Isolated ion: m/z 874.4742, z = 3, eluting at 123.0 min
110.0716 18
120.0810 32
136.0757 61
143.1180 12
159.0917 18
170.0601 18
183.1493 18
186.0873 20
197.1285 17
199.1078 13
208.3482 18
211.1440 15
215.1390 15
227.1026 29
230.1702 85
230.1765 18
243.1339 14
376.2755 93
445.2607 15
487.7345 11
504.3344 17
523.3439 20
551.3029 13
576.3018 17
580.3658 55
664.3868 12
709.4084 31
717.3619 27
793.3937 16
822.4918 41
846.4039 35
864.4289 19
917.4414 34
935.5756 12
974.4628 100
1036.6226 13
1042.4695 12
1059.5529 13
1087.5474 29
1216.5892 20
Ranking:
1) (tmt)-ETQEEAGIEAGQLTIIEGFK(tmt) | firm
Modified residues: a TMT 6/10/11-plex tag on the N-terminus and a TMT 6/10/11-plex tag on K20
Chemical formula: C110[13C]8H191N25[15N]2O39
Calculated monoisotopic mass: 2620.4002 Da
Share of listed intensity explained: 66%
Bonds covered: 13 of 19
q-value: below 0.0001
Protein: Bis(5'-nucleosyl)-tetraphosphatase [asymmetrical] (NUDT2, P50583)
Location: 58-77
Species: Homo sapiens
Assignments: 120.08 (imm(F)), 186.09 (int(GQ)), 197.13 (int(LT-H2O)), 215.14 (int(LT)), 230.17 (whole tag), 243.13 (int(IE)), 376.28 (y1), 523.34 (y2), 580.37 (y3), 709.41 (y4), 717.36 (b4), 822.49 (y5), 846.40 (b5), 917.44 (b6), 935.58 (y6), 974.46 (b7), 1036.62 (y7), 1059.55 (a8), 1087.55 (b8), 1216.59 (b9)

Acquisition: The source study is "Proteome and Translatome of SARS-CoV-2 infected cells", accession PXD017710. The biological source of the sample is Homo sapiens. Digestion was done with trypsin. Instrument: Q Exactive HF; fragmentation: HCD.